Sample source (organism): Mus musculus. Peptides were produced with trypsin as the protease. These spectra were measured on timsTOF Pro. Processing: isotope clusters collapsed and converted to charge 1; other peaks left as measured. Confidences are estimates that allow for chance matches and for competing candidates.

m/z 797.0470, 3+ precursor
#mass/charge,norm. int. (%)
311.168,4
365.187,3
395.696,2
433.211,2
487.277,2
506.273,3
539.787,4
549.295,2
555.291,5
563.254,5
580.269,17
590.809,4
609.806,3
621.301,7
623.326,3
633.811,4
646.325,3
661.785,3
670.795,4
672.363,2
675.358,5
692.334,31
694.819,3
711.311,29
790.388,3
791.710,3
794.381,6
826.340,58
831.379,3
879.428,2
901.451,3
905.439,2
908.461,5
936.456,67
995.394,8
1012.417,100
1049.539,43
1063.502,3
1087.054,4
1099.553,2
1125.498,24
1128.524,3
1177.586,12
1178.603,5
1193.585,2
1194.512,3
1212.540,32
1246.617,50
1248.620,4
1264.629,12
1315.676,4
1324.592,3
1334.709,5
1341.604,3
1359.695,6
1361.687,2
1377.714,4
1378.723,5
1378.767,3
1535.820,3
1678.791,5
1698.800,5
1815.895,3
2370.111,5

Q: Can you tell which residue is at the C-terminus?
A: Residue: arginine (R).

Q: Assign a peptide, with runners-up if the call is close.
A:
1) GPTHLDAPFLQSLWDMFEER | 99%

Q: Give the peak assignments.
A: y3 = 433.21, b5 = 506.27, y8++ = 563.25, y4 = 580.27, b6 = 621.30, y10-H2O++ = 661.79, y10++ = 670.80, b7 = 692.33, y5 = 711.31, y6 = 826.34, b16++ = 905.44, a9 = 908.46, b9 = 936.46, y7-NH3 = 995.39, y7 = 1012.42, b10 = 1049.54, y8 = 1125.50, b11 = 1177.59, y9-H2O = 1194.51, y9 = 1212.54, b12-H2O = 1246.62, b12 = 1264.63, b13-H2O = 1359.70, b13 = 1377.71, b13 isotope = 1378.72, b15 = 1678.79

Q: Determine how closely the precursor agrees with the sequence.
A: Since the calculated m/z is 797.0476, the error works out to -0.7 ppm.

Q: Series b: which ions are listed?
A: b5, b6, b7, b9, b10, b11, b12, b13, b15 and b16.

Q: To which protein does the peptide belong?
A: Collagen alpha-5(VI) chain (Col6a5, A6H584), residues 1310 to 1329.

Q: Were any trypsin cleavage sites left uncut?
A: None present.